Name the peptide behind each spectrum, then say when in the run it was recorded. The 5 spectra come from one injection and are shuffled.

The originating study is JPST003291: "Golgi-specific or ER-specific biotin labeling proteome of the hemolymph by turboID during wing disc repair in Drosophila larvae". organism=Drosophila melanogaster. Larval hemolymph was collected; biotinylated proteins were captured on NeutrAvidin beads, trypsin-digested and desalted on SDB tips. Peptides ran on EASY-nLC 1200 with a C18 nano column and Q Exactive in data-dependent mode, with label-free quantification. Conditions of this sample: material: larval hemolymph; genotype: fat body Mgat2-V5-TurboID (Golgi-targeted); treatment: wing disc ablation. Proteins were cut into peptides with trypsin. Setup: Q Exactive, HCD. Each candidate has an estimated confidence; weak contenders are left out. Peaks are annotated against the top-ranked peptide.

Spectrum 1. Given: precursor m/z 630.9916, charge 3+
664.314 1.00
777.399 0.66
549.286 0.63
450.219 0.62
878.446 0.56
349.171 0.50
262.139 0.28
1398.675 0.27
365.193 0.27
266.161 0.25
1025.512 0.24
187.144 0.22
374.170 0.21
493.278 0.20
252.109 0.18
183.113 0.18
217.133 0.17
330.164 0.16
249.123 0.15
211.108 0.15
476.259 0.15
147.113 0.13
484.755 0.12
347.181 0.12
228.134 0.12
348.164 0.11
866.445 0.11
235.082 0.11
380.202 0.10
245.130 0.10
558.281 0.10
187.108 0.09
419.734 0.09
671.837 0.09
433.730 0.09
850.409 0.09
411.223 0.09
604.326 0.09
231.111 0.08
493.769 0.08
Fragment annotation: 147.113: y1 +K | 262.139: y2 +D | 349.171: y3 +S | 450.219: y4 +T | 549.286: y5 +V | 664.314: y6 +D | 777.399: y7 +L | 878.446: y8 +T | 1025.512: y9 +F | 1398.675: y12 +PFE | 228.134: b2 +LN | 365.193: b3 +H | 866.445: b7 | 433.730: b7 2+ | 671.837: b11 2+ | 211.108: b2-NH3 | 347.181: b3-H2O | 348.164: b3-NH3 | 476.259: b4-NH3 | 217.133: internal-PF-CO | 231.111: internal-FT-H2O | 245.130: internal-PF | 249.123: internal-FT | 252.109: internal-NH | 266.161: internal-HK | 330.164: internal-TLD | 374.170: internal-PFE | 380.202: internal-NHK
Top hit: LNHKPFEFTLDVTSDK
Probability: 99%
RT (min): 30.9

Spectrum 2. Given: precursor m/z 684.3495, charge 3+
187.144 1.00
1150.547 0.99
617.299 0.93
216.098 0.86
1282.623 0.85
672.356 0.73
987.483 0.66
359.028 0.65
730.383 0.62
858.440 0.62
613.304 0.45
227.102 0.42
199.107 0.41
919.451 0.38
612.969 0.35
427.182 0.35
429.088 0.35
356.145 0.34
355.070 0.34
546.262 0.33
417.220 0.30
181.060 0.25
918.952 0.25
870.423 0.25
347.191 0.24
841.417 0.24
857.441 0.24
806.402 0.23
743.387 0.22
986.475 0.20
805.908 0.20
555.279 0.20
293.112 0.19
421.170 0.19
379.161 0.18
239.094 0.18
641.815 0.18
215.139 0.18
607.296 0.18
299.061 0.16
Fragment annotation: 347.191: y3 +AEK | 672.356: y6 +PVE | 743.387: y7 +A | 857.441: y8 +N | 986.475: y9 +E | 1282.623: y12 +PAQ | 641.815: y12 2+ | 805.908: y15 2+ +EAK | 870.423: y16 2+ +E | 918.952: y17 2+ +P | 612.969: y17 3+ | 215.139: b2 +TL | 187.144: a2 | 356.145: internal-PEE | 427.182: internal-PEEA | 555.279: internal-PEEAK | 613.304: y17 3+ M+1 | 919.451: y17 2+ M+1
Top hit: TLPEEAKPAQENAPVEAEK
Probability: 99%
RT (min): 15.9

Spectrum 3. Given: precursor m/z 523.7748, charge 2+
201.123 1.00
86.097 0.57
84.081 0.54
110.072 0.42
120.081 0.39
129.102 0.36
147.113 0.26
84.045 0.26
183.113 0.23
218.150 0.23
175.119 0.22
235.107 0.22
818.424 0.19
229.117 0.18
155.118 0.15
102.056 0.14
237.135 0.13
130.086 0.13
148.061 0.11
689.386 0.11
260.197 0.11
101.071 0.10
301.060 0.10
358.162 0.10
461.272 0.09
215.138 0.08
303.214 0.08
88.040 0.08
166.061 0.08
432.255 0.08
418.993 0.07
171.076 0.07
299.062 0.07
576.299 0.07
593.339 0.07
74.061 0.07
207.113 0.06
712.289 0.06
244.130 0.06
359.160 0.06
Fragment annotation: 147.113: y1 +K | 218.150: y2 +A | 461.272: y4 +KD | 576.299: y5 +D | 689.386: y6 +L | 818.424: y7 +E | 229.117: b2 +DI | 358.162: b3 +E | 129.102: y1-H2O | 130.086: y1-NH3 | 88.040: a1 | 201.123: a2 | 244.130: internal-DK | 84.045: immonium E-H2O | 84.081: immonium K-NH3 | 86.097: immonium L/I | 102.056: immonium E
Top hit: DIELDKDAK
Probability: 90%
RT (min): 13.3

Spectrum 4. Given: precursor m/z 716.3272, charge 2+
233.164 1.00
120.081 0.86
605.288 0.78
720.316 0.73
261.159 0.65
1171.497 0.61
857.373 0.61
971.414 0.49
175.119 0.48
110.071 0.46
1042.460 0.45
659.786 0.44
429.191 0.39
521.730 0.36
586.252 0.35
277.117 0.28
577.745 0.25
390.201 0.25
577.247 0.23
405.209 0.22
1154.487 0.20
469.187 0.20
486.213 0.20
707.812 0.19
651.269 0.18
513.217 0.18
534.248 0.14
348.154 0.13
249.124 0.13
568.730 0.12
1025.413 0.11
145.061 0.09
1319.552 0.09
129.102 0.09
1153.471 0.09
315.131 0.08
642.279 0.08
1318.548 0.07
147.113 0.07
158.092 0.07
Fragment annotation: 175.119: y1 +R | 405.209: y3 +TE | 534.248: y4 +E | 605.288: y5 +A | 720.316: y6 +D | 857.373: y7 +H | 429.191: y7 2+ | 971.414: y8 +N | 486.213: y8 2+ | 1042.460: y9 +A | 521.730: y9 2+ | 1171.497: y10 +E | 586.252: y10 2+ | 659.786: y11 2+ +F | 261.159: b2 +IF | 390.201: b3 +E | 158.092: y1-NH3 | 513.217: y9-NH3 2+ | 577.247: y10-H2O 2+ | 651.269: y11-NH3 2+ | 233.164: a2 | 707.812: precursor-NH3 2+ | 249.124: internal-FE-CO | 277.117: internal-FE | 315.131: internal-EAN | 348.154: internal-FEA | 110.071: immonium H | 120.081: immonium F | 577.745: y10-H2O 2+ M+1
Top hit: IFEANHDAETER
Probability: 99%
RT (min): 12.2

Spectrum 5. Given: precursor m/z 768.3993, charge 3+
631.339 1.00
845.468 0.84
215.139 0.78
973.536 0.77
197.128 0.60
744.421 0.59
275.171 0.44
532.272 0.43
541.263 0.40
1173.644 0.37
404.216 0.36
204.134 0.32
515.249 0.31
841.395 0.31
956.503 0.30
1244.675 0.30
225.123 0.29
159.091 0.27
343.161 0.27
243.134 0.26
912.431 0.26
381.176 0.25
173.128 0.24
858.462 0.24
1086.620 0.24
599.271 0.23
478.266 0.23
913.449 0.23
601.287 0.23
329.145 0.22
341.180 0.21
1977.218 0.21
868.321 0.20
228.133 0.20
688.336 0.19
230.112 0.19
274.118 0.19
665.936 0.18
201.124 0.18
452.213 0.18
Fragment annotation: 204.134: y2 +GK | 275.171: y3 +A | 404.216: y4 +E | 532.272: y5 +Q | 631.339: y6 +V | 744.421: y7 +I | 845.468: y8 +T | 973.536: y9 +Q | 1086.620: y10 +I | 1173.644: y11 +S | 1244.675: y12 +A | 243.134: b2 +EI | 841.395: b8 | 912.431: b9 +A | 515.249: y5-NH3 | 956.503: y9-NH3 | 478.266: y9-H2O 2+ | 858.462: y17-H2O 2+ | 225.123: b2-H2O | 215.139: a2 | 173.128: internal-SI-CO | 201.124: internal-SI | 228.133: internal-VQ | 230.112: internal-QT | 329.145: internal-QEA | 341.180: internal-PTAA | 343.161: internal-AAEA | 541.263: internal-PTAAEA
Top hit: EIEPTAAEAFASIQTIVQEAGK
Probability: 99%
RT (min): 60.0